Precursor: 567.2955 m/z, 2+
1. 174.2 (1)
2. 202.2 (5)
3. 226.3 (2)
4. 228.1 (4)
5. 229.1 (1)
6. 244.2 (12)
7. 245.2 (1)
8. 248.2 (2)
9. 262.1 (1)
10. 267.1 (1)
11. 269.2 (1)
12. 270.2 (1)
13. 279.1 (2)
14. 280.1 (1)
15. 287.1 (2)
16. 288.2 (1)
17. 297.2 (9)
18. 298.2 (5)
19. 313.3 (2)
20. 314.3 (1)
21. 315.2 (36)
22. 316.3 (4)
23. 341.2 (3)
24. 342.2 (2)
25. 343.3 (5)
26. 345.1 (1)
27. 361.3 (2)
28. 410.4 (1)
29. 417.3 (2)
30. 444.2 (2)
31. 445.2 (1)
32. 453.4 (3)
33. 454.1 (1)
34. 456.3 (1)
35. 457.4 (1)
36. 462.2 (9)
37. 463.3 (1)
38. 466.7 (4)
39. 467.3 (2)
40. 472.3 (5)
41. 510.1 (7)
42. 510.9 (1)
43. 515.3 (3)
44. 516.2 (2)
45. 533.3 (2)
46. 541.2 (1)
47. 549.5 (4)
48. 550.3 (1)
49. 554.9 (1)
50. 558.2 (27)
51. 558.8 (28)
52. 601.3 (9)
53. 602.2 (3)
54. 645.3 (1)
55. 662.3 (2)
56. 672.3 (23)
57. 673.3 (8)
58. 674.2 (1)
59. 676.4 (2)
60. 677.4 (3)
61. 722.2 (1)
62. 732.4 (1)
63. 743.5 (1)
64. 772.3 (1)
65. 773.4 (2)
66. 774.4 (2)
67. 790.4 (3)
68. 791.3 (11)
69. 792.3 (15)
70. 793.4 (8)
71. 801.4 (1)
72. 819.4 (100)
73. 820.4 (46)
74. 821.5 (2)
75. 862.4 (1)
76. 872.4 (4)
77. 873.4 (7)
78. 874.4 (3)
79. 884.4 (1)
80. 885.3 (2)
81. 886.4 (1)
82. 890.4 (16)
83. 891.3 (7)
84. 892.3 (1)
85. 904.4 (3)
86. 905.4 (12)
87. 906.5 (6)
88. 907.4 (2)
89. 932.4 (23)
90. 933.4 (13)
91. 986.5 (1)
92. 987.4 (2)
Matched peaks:
y2: 244.2
y3: 343.3
y4: 472.3
y5: 601.3
y6: 672.3
y7: 819.4
y8: 932.4
y8++: 466.7
b2: 202.2
b3: 315.2
b4: 462.2
b5: 533.3
b7: 791.3
b8: 890.4
b3-H2O: 297.2
b5-H2O: 515.3
b8-H2O: 872.4
b8-NH3: 873.4
a3: 287.1
precursor-H2O++: 558.2
b4 M+1: 463.3
y5 M+1: 602.2
y6 M+1: 673.3
y7 M+1: 820.4
b8-NH3 M+1: 874.4
b8 M+1: 891.3
y8 M+1: 933.4
Possible sequences:
* NSIFAEEVPK | almost certain
Elemental formula: C51H80N12O17 | Monoisotopic mass: 1132.5764 Da | Precursor error: +0.0 ppm | Explained intensity: 69% | Source protein: Chalcone synthase (KP509_02G034200, A0A8T2V4K3) | Residues: 155-164 | Species: Ceratopteris richardii | Observed mass: 1132.576 Da | Stretches of unproven order: N1-S2, P9-K10

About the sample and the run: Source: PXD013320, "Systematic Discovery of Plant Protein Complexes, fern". The sample under study is from Ceratopteris richardii. Sample conditions: run type: fraction series; material: frond extract; extract: native extract, size exclusion chromatography. Digested with trypsin. Instrument of acquisition: Orbitrap Fusion. MS2 resolution: low (0.5 m/z tolerance).